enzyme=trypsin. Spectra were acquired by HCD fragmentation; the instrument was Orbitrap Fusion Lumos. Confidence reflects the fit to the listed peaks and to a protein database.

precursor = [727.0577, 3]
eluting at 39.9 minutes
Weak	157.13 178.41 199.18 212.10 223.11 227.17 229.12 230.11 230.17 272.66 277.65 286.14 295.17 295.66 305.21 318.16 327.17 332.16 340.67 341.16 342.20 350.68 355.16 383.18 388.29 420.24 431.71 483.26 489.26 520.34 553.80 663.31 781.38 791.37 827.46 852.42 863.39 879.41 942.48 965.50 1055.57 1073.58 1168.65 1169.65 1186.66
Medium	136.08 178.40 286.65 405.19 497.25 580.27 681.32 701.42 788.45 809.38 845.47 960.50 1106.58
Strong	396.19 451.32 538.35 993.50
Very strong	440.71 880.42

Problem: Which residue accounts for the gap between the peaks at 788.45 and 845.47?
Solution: A gap of 57.02 fits glycine (G), residue mass 57.02.

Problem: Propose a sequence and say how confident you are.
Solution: (tmtpro)-DC(cam)TQAILLDGSYSK(tmtpro)
Confidence: high, 99%

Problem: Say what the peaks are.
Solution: 451.32 y1, 538.35 y2, 701.42 y3, 788.45 y4, 845.47 y5, 960.50 y6, 1073.58 y7, 1186.66 y8, 420.24 b1, 580.27 b2, 681.32 b3, 809.38 b4, 880.42 b5, 993.50 b6, 1106.58 b7, 520.34 y2-H2O, 342.20 y3-H2O++, 827.46 y5-H2O, 942.48 y6-H2O, 1055.57 y7-H2O, 1168.65 y8-H2O, 663.31 b3-H2O, 791.37 b4-H2O, 863.39 b5-NH3, 781.38 a4, 852.42 a5, 965.50 a6, 199.18 int IL-CO, 212.10 int TQ-H2O, 227.17 int IL, 229.12 int LD, 230.11 int TQ, 286.14 int LDG, 136.08 immonium Y, 305.21 cleaved tag, 1169.65 y8-H2O iso1

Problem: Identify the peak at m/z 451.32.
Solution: You are looking at y1 at m/z 451.32, which corresponds to the last residue (K), charge 1+.